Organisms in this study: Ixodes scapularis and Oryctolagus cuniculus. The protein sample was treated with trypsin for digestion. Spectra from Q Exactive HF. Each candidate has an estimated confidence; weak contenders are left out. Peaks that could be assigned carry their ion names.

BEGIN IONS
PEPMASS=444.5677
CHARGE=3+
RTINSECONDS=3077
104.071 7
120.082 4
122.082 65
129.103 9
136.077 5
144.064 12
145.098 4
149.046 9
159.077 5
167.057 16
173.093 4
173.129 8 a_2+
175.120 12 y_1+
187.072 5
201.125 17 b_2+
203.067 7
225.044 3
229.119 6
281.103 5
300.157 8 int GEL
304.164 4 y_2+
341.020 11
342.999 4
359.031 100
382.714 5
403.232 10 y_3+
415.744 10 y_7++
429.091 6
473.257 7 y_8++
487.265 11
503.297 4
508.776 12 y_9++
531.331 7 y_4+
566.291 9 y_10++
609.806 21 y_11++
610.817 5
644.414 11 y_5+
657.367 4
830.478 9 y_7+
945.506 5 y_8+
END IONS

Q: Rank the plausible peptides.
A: ISDADGELKVER
Certainty: 0.99

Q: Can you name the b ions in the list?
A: b2.

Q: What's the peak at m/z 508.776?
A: m/z: 508.776 | Ion: y_9++ | Description: the last 9 residues (ADGELKVER), charge 2+

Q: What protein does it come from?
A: Putative actin regulatory protein supervillin gelsolin/villin family (A0A4D5RIY5, Ixodes scapularis), residues 299 to 310 (shared; other genes: 1).